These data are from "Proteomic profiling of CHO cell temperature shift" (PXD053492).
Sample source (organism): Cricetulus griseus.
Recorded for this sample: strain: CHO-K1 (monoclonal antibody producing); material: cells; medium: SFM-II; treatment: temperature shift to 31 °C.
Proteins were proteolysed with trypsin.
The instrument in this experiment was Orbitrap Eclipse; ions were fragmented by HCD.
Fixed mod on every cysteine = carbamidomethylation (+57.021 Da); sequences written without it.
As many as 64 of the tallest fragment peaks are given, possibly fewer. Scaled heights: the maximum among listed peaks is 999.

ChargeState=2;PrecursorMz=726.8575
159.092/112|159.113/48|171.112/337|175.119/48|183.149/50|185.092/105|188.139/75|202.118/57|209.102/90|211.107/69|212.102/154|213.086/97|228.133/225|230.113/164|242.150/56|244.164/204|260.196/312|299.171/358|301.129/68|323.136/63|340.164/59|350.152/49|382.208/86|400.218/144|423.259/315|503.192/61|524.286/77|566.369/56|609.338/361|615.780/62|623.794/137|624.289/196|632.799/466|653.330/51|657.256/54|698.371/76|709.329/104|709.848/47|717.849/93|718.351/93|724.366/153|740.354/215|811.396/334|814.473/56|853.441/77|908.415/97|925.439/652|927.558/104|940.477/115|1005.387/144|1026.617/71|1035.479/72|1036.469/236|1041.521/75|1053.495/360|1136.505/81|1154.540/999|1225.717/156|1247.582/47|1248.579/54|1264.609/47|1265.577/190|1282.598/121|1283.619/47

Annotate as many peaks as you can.
| m/z | ion |
|---|---|
| 260.20 | y2 |
| 423.26 | y3 |
| 609.34 | y4 |
| 724.37 | y5 |
| 811.40 | y6 |
| 925.44 | y7 |
| 1053.50 | y8 |
| 1154.54 | y9 |
| 1282.60 | y10 |
| 171.11 | b2 |
| 299.17 | b3 |
| 400.22 | b4 |
| 908.42 | y7-NH3 |
| 1035.48 | y8-H2O |
| 1036.47 | y8-NH3 |
| 1265.58 | y10-NH3 |
| 632.80 | y10-H2O++ |
| 382.21 | b4-H2O |
| 717.85 | precursor-H2O++ |
| 202.12 | QT-CO internal |
| 212.10 | QT-H2O internal |
| 230.11 | QT internal |
| 242.15 | LQ internal |
| 159.09 | Imm-W |
| 718.35 | precursor-H2O++ M+1 |

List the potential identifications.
{"GLQTQNSDWYLK": "very strong, 99%"}